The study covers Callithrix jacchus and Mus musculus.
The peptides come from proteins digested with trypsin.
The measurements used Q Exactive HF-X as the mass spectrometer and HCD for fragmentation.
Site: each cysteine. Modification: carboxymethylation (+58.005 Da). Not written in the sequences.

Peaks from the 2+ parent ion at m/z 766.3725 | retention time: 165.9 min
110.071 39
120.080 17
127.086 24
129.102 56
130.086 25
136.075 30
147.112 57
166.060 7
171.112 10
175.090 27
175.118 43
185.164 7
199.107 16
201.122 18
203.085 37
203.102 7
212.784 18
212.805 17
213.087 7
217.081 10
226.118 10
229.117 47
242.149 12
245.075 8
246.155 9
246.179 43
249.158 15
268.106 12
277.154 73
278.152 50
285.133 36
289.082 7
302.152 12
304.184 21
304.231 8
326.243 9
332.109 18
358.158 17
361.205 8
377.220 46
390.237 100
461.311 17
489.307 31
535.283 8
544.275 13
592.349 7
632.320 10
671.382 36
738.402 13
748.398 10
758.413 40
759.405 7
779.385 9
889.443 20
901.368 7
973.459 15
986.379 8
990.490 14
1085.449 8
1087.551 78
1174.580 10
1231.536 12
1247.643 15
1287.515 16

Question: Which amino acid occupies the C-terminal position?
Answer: Arginine [R].

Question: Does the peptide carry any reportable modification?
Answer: No, none.

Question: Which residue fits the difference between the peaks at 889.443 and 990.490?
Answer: The distance between the peaks is 101.047, which fits the residue mass of threonine (T), 101.048.

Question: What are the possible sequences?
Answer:
1. IDESPTMSPQLSAR (99%)

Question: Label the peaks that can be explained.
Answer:
y1: 175.118
y2: 246.155
y6: 671.382
y7: 758.413
y8: 889.443
y9: 990.490
y10: 1087.551
y10²⁺: 544.275
y11: 1174.580
b2: 229.117
b3: 358.158
y9-NH3: 973.459
a2: 201.122
internal-DES: 332.109

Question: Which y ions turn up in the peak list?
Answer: y1, y2, y6, y7, y8, y9, y10 and y11.

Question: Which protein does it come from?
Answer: Active breakpoint cluster region-related protein (Abr, Q5SSL4, Mus musculus), residues 50 to 63 (not unique: other genes encoding it, 1).